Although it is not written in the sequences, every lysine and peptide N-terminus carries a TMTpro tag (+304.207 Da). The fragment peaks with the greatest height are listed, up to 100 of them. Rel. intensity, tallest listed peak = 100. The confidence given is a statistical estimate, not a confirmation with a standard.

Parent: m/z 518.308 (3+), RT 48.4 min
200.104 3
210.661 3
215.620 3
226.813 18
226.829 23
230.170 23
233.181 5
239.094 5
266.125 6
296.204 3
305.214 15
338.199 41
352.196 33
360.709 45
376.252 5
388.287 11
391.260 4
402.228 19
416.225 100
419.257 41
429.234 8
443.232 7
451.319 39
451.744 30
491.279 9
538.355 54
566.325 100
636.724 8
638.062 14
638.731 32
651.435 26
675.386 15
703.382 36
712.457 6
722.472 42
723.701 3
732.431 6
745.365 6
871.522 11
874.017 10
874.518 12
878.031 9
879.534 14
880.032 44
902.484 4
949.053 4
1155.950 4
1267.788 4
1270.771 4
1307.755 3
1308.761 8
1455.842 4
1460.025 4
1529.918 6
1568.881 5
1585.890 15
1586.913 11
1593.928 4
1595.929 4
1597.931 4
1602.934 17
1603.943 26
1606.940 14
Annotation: 451.319 = y1 +K, 538.355 = y2 +S, 651.435 = y3 +L, 722.472 = y4 +A, 419.257 = b1 +N, 566.325 = b2 +F, 703.382 = b3 +H, 352.196 = b3++, 416.225 = b4++ +Q, 902.484 = b5 +A, 451.744 = b5++, 443.232 = b5-NH3++, 391.260 = a1, 675.386 = a3, 200.104 = internal-QA, 266.125 = internal-HQ, 305.214 = intact tag
Assignment: NFHQALSK
Probability correct: 99%
Mods: only the fixed ones
Chemical formula: C58[13C]14H115N15[15N]4O18
Calculated mass: 1551.9019 Da
Bond coverage: 7 of 7
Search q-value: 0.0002
From protein: Electron transfer flavoprotein-ubiquinone oxidoreductase (etf-QO, Q6MPB3)
Protein positions: 407-414
Taxon: Bdellovibrio bacteriovorus
Order not shown by the fragments: none

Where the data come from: Sample origin: Bdellovibrio bacteriovorus HD100. Proteins were digested with trypsin. Instrument = Orbitrap Fusion Lumos.